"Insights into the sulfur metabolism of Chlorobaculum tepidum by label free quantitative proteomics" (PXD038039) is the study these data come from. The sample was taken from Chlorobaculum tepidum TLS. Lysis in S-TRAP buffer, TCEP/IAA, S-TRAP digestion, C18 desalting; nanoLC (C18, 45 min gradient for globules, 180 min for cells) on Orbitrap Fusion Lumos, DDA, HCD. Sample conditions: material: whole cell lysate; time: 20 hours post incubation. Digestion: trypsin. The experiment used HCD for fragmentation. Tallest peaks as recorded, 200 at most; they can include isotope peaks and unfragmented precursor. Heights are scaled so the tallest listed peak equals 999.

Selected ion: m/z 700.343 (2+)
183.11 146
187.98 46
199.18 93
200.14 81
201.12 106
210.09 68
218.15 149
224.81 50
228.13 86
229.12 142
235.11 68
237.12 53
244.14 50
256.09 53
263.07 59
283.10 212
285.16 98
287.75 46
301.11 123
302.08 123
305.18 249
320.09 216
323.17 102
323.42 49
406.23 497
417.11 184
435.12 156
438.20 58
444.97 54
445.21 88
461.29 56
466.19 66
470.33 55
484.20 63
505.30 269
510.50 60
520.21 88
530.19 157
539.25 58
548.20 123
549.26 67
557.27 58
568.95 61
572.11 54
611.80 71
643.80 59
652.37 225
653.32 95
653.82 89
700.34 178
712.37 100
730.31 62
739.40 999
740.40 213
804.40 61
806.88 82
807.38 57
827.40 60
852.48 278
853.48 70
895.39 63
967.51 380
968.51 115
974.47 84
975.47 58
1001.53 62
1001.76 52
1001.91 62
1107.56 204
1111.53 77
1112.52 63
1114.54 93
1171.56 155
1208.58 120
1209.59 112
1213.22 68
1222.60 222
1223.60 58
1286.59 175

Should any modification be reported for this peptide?
Yes, this peptide has deamidation on N2 and oxidation on M4.

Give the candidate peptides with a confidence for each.
IN(+0.98)GM(+15.99)DISFVTSAK - 0.99

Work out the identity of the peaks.
200.14: y2-H2O
201.12: a2
218.15: y2
229.12: b2
235.11: int(SF)
263.07: int(M(+15.99)D)
305.18: y3
320.09: int(N(+0.98)GM(+15.99))
406.23: y4
435.12: int(N(+0.98)GM(+15.99)D)
484.20: b5-CH4SO
505.30: y5
520.21: a5
530.19: b5-H2O
548.20: b5
549.26: y10-NH3++
611.80: y12-CH4SO++
643.80: y12++
652.37: y6
730.31: b7-H2O
739.40: y7
740.40: y7 isotope
852.48: y8
853.48: y8 isotope
895.39: b8
967.51: y9
968.51: y9 isotope
1107.56: y11-CH4SO
1114.54: y10
1171.56: y11
1222.60: y12-CH4SO
1223.60: y12-CH4SO isotope
1286.59: y12

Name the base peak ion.
m/z 739.40 is identified as y7, representing the last 7 residues (SFVTSAK), charge 1+.